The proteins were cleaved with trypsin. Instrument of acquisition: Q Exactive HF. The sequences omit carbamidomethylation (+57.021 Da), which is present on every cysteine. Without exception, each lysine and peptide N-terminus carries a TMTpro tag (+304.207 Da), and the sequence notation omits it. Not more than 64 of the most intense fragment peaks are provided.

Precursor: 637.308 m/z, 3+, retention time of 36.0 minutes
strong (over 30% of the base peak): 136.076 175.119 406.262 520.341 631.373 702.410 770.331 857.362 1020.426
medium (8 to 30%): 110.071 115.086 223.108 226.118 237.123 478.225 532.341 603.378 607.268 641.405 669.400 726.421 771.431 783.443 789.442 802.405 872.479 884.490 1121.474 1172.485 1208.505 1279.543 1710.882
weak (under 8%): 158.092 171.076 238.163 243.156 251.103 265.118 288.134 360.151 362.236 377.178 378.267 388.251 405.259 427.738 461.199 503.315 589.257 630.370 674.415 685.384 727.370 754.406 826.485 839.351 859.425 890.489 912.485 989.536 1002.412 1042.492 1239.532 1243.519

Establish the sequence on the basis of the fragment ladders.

Precursor neutral mass is 1908.902 Da (m/z 637.308, charge state 3+).

y series from the C-terminal end, starting value H2O + H+ (19.018):
y1 175.119: +156.101 = R
y3 377.178: +202.059 = a gap that may be A + M, or D + S (this step gives no order)
y4 478.225: +101.047 = T
y5 607.268: +129.043 = E
y6 770.331: +163.063 = Y
y7 857.362: +87.031 = S
y8 1020.426: +163.064 = Y
y9 1121.474: +101.048 = T
y10 1208.505: +87.031 = S
y11 1279.543: +71.038 = A
Taking the last y ion from MH+ leaves 630.37 = a gap of unknown composition

b-ion series, N-terminus onward, starting at 1.007 (a proton):
b1 406.262: +405.255 = T with the terminal +304.21
b2 503.315: +97.053 = P
b3 631.373: +128.058 = Q
b4 702.410: +71.037 = A
b5 789.442: +87.032 = S
b6 890.489: +101.047 = T

The steps fix TPQASTYSYET(202.059 Da)R, where a mass stands for residues that they leave open.

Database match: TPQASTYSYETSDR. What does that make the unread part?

SD accounts for the 202.059 gap (calc. 202.059).
Whole peptide: calculated 1908.903 Da, measured 1908.902.

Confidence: 0.99
Fragment assignments: immonium Y (136.076) | y1-NH3 (158.092) | y1 (175.119) | internal YS-CO (223.108) | internal PQ (226.118) | internal TY-CO (237.123) | internal YS (251.103) | internal TY (265.118) | y3-NH3 (360.151) | y3 (377.178) | a1 (378.267) | b1 (406.262) | y4-NH3 (461.199) | y4 (478.225) | b2 (503.315) | y5-H2O (589.257) | a3 (603.378) | y5 (607.268) | b3 (631.373) | a4 (674.415) | b4-NH3 (685.384) | b4 (702.410) | y6 (770.331) | b5-H2O (771.431) | b5 (789.442) | y7-H2O (839.351) | y7 (857.362) | b6-H2O (872.479) | b6 (890.489) | y8-H2O (1002.412) | y8 (1020.426) | y9 (1121.474) | y10 (1208.505) | y11 (1279.543)